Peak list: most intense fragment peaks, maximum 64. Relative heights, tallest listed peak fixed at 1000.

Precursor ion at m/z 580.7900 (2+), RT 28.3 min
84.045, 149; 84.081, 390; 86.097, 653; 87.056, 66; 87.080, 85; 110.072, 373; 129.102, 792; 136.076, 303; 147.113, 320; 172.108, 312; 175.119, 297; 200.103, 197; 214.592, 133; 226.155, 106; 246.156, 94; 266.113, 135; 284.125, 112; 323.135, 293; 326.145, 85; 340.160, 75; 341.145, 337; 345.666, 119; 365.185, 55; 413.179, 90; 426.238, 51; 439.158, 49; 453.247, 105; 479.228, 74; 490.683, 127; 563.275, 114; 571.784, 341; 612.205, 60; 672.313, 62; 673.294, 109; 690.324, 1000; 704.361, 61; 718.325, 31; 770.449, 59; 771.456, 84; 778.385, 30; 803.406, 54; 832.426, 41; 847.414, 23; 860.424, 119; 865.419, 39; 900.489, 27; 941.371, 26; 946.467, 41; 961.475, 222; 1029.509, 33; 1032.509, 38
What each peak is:
147.11 → y1 +K
365.19 → y3 +SM
479.23 → y4 +N
690.32 → y6 +PN
345.67 → y6++
803.41 → y7 +L
860.42 → y8 +G
961.48 → y9 +T
1032.51 → y10 +A
200.10 → b2 +QA
129.10 → y1-H2O
672.31 → y6-H2O
673.29 → y6-NH3
284.13 → b3-NH3
340.16 → b4-H2O
341.15 → b4-NH3
453.25 → b5-H2O
778.39 → b8-H2O
865.42 → b9-H2O
172.11 → a2
571.78 → precursor-H2O++
326.15 → internal-PNN
413.18 → internal-PNNS
84.05 → imm. Q-NH3
84.08 → imm. K-NH3
86.10 → imm. L/I
87.06 → imm. N
Peptide call: QATGLPNNSMK
Chance of being right: 99%
Formula: C47H81N15O17S; Calculated monoisotopic mass: 1159.5656 Da; Precursor mass error: -0.1 ppm; From protein: Rho GTPase-activating protein 12 (Arhgap12, Q8C0D4); Protein's organism: Mus musculus

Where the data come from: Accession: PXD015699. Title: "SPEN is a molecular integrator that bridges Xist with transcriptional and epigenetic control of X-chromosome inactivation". The material is from Mus musculus. The sample: material: nuclear extract; extract: GFP-trap immunoprecipitate. The protease here was trypsin. MS instrument: Q Exactive HF-X | fragmentation: HCD.